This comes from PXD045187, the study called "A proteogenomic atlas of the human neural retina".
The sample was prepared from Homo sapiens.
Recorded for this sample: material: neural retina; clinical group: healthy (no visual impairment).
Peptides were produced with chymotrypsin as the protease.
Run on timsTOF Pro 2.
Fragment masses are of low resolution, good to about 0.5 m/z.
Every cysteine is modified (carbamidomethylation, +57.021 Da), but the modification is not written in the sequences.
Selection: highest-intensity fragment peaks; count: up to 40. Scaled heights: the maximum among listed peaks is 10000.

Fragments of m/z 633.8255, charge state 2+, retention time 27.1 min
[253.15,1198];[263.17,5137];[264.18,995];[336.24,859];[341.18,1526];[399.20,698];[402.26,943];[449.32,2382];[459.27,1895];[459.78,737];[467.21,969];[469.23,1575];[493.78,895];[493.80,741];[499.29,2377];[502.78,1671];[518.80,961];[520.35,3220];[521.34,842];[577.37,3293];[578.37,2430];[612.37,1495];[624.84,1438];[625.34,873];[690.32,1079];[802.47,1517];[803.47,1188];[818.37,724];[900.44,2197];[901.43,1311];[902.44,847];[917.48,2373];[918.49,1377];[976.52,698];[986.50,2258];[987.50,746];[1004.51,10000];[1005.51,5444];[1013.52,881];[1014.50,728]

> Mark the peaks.
263.17 is y2, 690.32 is y6, 818.37 is y8, 336.24 is b3, 449.32 is b4, 520.35 is b5, 577.37 is b6, 802.47 is b8, 917.48 is b9, 459.27 is b9²⁺, 1004.51 is b10, 502.78 is b10²⁺, 1013.52 is y10-NH3, 900.44 is b9-NH3, 986.50 is b10-H2O, 493.80 is b10-H2O²⁺, 976.52 is a10, 624.84 is prec-H2O²⁺, 521.34 is b5 13C, 901.43 is b9-NH3 13C, 918.49 is b9 13C, 1005.51 is b10 13C

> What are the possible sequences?
HVVIAGPQDSPF
Certainty: 99%

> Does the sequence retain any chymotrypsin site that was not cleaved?
Missed sites: 0.

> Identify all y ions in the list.
y2, y6 and y8.